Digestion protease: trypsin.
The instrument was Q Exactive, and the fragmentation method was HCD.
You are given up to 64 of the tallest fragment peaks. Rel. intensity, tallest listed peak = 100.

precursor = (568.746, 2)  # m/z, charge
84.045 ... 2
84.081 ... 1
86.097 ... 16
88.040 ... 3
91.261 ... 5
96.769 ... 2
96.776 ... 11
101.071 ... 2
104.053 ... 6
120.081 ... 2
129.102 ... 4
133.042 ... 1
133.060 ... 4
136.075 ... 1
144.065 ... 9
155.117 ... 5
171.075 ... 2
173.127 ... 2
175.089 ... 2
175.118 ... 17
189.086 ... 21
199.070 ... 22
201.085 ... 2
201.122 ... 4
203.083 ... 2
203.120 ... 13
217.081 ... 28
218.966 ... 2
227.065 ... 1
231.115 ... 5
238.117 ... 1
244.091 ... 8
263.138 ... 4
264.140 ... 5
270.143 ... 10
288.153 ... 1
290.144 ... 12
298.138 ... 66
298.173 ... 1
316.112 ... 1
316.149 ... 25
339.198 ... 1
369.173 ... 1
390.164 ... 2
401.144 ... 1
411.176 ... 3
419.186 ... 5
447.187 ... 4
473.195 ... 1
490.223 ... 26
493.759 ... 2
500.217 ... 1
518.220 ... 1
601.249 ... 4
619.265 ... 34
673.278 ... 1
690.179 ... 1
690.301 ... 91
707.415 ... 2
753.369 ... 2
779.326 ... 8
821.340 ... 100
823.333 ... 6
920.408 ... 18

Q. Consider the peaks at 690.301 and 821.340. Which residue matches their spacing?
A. Between the peaks lies a gap of 131.039, matching methionine (M), for which the residue mass is 131.040.

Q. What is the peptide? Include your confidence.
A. DTVMAEAEDR (99%)

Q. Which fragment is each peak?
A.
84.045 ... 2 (imm(E-H2O))
84.081 ... 1 (n/a)
86.097 ... 16 (n/a)
88.040 ... 3 (a1+)
91.261 ... 5 (n/a)
96.769 ... 2 (n/a)
96.776 ... 11 (n/a)
101.071 ... 2 (n/a)
104.053 ... 6 (imm(M))
120.081 ... 2 (n/a)
129.102 ... 4 (n/a)
133.042 ... 1 (n/a)
133.060 ... 4 (n/a)
136.075 ... 1 (n/a)
144.065 ... 9 (n/a)
155.117 ... 5 (n/a)
171.075 ... 2 (n/a)
173.127 ... 2 (internal-TV-CO)
175.089 ... 2 (internal-MA-CO)
175.118 ... 17 (y1+)
189.086 ... 21 (a2+)
199.070 ... 22 (b2-H2O+)
201.085 ... 2 (internal-AE)
201.122 ... 4 (internal-TV)
203.083 ... 2 (internal-MA)
203.120 ... 13 (internal-VM-CO)
217.081 ... 28 (b2+)
218.966 ... 2 (n/a)
227.065 ... 1 (n/a)
231.115 ... 5 (internal-VM)
238.117 ... 1 (n/a)
244.091 ... 8 (n/a)
263.138 ... 4 (n/a)
264.140 ... 5 (n/a)
270.143 ... 10 (n/a)
288.153 ... 1 (a3+)
290.144 ... 12 (y2+)
298.138 ... 66 (b3-H2O+)
298.173 ... 1 (n/a)
316.112 ... 1 (internal-AED)
316.149 ... 25 (b3+)
339.198 ... 1 (n/a)
369.173 ... 1 (n/a)
390.164 ... 2 (n/a)
401.144 ... 1 (n/a)
411.176 ... 3 (y7++)
419.186 ... 5 (y3+)
447.187 ... 4 (b4+)
473.195 ... 1 (y4-NH3+)
490.223 ... 26 (y4+)
493.759 ... 2 (n/a)
500.217 ... 1 (b5-H2O+)
518.220 ... 1 (b5+)
601.249 ... 4 (y5-H2O+)
619.265 ... 34 (y5+)
673.278 ... 1 (y6-NH3+)
690.179 ... 1 (n/a)
690.301 ... 91 (y6+)
707.415 ... 2 (n/a)
753.369 ... 2 (n/a)
779.326 ... 8 (n/a)
821.340 ... 100 (y7+)
823.333 ... 6 (n/a)
920.408 ... 18 (y8+)

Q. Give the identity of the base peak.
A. m/z 821.340: y7+, the last 7 residues (MAEAEDR), charge 1+.

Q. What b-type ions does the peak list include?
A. b2, b3, b4 and b5.

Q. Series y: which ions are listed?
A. y1, y2, y3, y4, y5, y6, y7 and y8.